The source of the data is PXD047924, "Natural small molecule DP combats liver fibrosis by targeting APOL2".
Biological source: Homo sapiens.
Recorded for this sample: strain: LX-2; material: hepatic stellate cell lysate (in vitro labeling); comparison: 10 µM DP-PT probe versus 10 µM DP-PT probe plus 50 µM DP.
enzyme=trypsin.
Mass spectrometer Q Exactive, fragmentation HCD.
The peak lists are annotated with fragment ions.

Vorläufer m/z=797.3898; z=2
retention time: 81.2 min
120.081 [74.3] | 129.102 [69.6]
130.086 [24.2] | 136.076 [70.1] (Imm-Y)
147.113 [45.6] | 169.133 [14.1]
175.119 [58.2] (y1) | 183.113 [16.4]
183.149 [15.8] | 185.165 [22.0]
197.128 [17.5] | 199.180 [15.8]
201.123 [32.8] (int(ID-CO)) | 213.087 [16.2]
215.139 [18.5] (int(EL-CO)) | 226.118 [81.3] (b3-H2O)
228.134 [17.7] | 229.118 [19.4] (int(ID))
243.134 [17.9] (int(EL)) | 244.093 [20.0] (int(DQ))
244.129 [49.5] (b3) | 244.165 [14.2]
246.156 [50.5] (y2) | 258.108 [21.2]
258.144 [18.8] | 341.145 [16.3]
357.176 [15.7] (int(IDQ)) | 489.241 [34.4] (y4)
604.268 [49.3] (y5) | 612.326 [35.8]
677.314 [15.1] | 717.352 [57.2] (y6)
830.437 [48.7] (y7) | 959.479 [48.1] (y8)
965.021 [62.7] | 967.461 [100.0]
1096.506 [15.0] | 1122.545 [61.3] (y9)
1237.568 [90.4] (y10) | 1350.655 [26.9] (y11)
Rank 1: GSVIDYELIDQDAR (confidence 99%)
PTMs: none; Molecular formula: C68H108N18O26; Theoretical neutral mass: 1592.7682 Da; Error: -2.0 ppm; Intensity explained: 57%; Cleavages seen: 10 of 13; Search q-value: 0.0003; Protein match: Annexin A2 (ANXA2, P07355); Protein positions: 183-196; Taxon: Homo sapiens; Cleavage: one end was not made by the enzyme